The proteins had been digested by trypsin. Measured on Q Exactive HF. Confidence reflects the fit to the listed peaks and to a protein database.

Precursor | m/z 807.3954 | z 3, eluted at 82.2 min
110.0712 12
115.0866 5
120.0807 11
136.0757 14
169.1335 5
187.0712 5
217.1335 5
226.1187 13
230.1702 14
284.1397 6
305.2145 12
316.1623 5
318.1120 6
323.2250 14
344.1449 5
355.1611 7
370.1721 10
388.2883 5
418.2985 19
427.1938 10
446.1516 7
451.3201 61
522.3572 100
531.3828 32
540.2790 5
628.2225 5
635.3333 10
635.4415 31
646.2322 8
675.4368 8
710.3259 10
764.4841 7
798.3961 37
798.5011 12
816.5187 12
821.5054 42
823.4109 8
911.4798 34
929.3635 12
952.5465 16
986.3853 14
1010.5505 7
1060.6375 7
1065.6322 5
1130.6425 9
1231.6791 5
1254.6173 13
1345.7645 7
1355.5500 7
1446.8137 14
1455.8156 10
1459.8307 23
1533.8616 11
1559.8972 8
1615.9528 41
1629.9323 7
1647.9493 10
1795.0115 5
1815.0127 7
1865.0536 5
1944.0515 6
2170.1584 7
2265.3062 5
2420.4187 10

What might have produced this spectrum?
EATNDDPWGPSGQLMGEIAK[TMTpro]
ID confidence: 99%

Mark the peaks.
451.3201: y1, 522.3572: y2, 635.4415: y3, 764.4841: y4, 821.5054: y5, 952.5465: y6, 1065.6322: y7, 646.2322: b6, 929.3635: b8, 986.3853: b9, 1355.5500: b13, 628.2225: b6-H2O, 318.1120: internal MGE, 370.1721: internal PSGQ, 446.1516: internal TNDD, 305.2145: cleaved tag

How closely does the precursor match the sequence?
Compared with the calculated m/z (807.3956), the error amounts to -0.3 ppm.